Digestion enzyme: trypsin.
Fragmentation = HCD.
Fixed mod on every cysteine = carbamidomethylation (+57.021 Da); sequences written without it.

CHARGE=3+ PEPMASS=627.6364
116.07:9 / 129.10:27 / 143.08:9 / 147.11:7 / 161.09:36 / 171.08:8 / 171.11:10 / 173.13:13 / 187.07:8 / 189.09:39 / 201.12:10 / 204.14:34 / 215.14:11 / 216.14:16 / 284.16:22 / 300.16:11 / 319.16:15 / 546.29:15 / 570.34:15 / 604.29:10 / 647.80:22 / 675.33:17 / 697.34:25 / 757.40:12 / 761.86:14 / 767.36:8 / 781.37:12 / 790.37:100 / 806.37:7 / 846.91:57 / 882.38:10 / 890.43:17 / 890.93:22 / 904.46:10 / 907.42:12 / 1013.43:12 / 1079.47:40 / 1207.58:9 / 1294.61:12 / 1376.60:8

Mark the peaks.
ion	m/z
y1-H2O	129.10
y1	147.11
a2	161.09
b2-H2O	171.08
LG internal	171.11
SL-CO internal	173.13
GE internal	187.07
b2	189.09
SL internal	201.12
y2	204.14
SK internal	216.14
b3-H2O	284.16
LGE internal	300.16
y3	319.16
y5	546.29
y11^2	604.29
y12^2	647.80
y6	675.33
y13^2	697.34
y14^2	761.86
y15-H2O^2	781.37
y15^2	790.37
y7	806.37
y16^2	846.91
y17^2	890.43
y17^2+i	890.93
y8	907.42
y10	1079.47
y12	1294.61

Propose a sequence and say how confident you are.
1. TSLGEVSKGDTMENLDGK: confident

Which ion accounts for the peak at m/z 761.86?
The signal at m/z 761.86 corresponds to y14^2, namely the last 14 residues (EVSKGDTMENLDGK), charge 2+.

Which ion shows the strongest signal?
That's y15^2 at m/z 790.37, in other words the last 15 residues (GEVSKGDTMENLDGK), charge 2+.

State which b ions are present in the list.
b2.

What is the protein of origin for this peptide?
Neurabin-1 (PPP1R9A, Q9ULJ8), residues 839 to 856.